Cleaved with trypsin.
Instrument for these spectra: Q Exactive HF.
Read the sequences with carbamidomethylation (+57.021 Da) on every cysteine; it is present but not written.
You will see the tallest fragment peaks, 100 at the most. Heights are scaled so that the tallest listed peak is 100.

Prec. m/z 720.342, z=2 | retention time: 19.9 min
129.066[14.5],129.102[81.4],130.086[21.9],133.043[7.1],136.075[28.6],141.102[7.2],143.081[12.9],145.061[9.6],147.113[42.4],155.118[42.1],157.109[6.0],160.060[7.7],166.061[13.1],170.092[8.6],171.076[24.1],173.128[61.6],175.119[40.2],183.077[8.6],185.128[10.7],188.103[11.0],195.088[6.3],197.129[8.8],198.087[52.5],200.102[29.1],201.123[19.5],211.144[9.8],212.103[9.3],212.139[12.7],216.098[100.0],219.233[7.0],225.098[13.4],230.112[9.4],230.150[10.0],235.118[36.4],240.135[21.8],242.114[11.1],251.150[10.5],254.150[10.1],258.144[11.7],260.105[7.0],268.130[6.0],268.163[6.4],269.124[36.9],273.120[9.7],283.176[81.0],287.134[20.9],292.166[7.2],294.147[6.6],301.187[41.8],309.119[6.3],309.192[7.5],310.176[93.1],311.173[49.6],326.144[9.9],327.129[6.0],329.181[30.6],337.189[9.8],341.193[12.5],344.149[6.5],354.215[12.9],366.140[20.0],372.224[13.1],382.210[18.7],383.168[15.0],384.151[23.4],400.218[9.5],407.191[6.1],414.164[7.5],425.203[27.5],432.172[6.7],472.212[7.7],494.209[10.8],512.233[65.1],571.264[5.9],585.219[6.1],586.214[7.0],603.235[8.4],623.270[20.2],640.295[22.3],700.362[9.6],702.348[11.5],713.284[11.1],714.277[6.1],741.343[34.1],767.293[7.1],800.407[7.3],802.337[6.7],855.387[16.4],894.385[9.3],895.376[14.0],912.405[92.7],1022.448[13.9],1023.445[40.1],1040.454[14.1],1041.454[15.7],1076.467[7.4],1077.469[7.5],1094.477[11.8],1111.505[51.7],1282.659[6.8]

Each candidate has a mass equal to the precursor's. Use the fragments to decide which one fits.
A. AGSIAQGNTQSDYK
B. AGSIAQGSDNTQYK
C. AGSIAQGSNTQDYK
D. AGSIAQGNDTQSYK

Choice A, AGSIAQGNTQSDYK. For the b and y ions, the match counts are 14 for A, 10 for B, 11 for C and 11 for D.

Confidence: secure
Peak identities: 129.066 b2, 129.102 y1-H2O, 130.086 y1-NH3, 136.075 imm(Y), 145.061 GS internal, 147.113 y1, 173.128 SI-CO internal, 185.128 IA internal, 188.103 a3, 198.087 b3-H2O, 200.102 AQ internal, 201.123 SI internal, 212.103 TQ-H2O internal, 216.098 b3, 230.112 TQ internal, 240.135 GSI-H2O internal, 258.144 GSI internal, 273.120 GNT internal, 292.166 y2-H2O, 301.187 a4, 310.176 y2, 311.173 b4-H2O, 329.181 b4, 372.224 a5, 382.210 b5-H2O, 400.218 b5, 407.191 y3-H2O, 425.203 y3, 432.172 TQSD internal, 512.233 y4, 623.270 y5-NH3, 640.295 y5, 741.343 y6, 855.387 y7, 894.385 y8-H2O, 895.376 y8-NH3, 912.405 y8, 1022.448 y9-H2O, 1023.445 y9-NH3, 1040.454 y9, 1041.454 y9 isotope, 1094.477 y10-NH3, 1111.505 y10